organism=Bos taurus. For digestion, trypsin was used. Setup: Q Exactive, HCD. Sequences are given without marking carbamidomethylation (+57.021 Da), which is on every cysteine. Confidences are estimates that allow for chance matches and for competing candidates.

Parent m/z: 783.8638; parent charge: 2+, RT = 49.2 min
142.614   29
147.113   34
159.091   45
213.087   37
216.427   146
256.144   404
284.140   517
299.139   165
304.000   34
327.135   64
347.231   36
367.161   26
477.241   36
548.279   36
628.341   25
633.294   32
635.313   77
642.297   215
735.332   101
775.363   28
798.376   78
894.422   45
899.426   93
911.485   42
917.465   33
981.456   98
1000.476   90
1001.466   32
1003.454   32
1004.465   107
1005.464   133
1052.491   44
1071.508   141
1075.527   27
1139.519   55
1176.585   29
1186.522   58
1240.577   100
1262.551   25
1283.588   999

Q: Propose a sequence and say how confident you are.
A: {"PWPDATTYSAGSASR": "99%"}

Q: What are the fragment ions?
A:
477.24,y5
548.28,y6 +A
635.31,y7 +S
798.38,y8 +Y
899.43,y9 +T
1000.48,y10 +T
1071.51,y11 +A
1186.52,y12 +D
1283.59,y13 +P
642.30,y13++
735.33,y14++ +W
284.14,b2 +PW
633.29,y13-H2O++
256.14,a2
213.09,internal PD
159.09,imm(W)